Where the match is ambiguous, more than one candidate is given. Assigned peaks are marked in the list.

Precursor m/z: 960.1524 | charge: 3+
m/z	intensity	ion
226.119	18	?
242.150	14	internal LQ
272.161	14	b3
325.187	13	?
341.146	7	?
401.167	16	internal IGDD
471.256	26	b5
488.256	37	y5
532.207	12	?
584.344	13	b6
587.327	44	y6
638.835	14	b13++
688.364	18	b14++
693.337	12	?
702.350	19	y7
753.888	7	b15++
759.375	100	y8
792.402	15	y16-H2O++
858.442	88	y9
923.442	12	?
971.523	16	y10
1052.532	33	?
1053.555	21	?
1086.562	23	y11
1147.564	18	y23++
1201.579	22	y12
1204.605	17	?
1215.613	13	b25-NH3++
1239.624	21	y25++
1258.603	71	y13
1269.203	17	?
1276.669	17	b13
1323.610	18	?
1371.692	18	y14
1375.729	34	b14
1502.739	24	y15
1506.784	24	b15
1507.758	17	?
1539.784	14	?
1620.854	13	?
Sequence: SALQAIGVEAHQAVMIGDDIVGDVGGAQR at M+1
P(correct): 90%
Modifications: none
Monoisotopic mass: 2876.4451 Da
Residues whose order the peaks leave open: S1-L3, G7-A13, G25-R29

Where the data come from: The sample analysed here came from Homo sapiens. Conditions of this sample: material: lung tissue; clinical group: lung adenocarcinoma tumor; method: nanoLC-MS/MS, Q Exactive Plus, data-dependent, label-free. Protease used: trypsin. Fragment ions were generated by HCD.